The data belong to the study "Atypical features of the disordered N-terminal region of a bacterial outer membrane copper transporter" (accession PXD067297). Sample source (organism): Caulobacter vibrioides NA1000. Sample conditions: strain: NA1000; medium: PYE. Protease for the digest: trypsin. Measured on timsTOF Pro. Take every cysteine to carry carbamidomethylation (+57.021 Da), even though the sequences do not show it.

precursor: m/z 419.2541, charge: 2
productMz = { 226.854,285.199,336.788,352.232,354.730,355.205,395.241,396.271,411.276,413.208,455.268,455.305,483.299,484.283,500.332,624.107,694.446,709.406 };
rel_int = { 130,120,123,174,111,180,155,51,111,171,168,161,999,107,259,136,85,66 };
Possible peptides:
1) RGVVAHAK (low)
Observed mass: 836.494 Da
Interpreted peaks: 355.21 is y3, 483.30 is b5, 395.24 is b4-NH3, 285.20 is a3